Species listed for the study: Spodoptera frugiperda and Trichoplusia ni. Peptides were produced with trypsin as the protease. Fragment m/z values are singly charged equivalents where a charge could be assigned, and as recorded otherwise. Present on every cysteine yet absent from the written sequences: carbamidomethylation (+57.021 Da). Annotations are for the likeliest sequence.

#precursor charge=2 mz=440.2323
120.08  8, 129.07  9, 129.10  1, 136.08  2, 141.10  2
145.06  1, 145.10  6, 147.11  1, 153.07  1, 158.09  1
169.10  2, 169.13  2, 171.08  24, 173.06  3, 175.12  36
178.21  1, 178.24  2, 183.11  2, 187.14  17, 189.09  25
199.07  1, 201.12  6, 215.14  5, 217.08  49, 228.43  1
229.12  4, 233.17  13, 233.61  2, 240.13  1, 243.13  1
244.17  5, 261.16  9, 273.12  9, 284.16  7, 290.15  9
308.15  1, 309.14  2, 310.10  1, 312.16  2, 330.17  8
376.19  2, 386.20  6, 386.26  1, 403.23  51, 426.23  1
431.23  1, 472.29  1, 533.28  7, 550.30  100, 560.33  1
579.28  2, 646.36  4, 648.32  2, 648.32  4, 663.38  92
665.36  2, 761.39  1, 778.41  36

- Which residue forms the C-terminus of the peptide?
  Arginine (R)

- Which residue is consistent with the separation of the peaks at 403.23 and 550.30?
  gap=147.07; residue=phenylalanine (F); residue mass=147.07

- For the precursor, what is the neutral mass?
  Neutral mass = 2 × (m/z − 1.00728) = 878.450 Da.

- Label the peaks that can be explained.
  m/z 175.12: y1 +R
m/z 290.15: y2 +D
m/z 403.23: y3 +I
m/z 550.30: y4 +F
m/z 663.38: y5 +L
m/z 778.41: y6 +D
m/z 217.08: b2 +TD
m/z 330.17: b3 +L
m/z 158.09: y1-NH3
m/z 273.12: y2-NH3
m/z 386.20: y3-NH3
m/z 646.36: y5-NH3
m/z 199.07: b2-H2O
m/z 312.16: b3-H2O
m/z 189.09: a2
m/z 431.23: prec-H2O(2+)
m/z 201.12: int DL-CO
m/z 229.12: int DL
m/z 233.17: int LF-CO
m/z 261.16: int LF
m/z 376.19: int DLF
m/z 120.08: Imm-F

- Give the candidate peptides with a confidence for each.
  - TDLFIDR, very high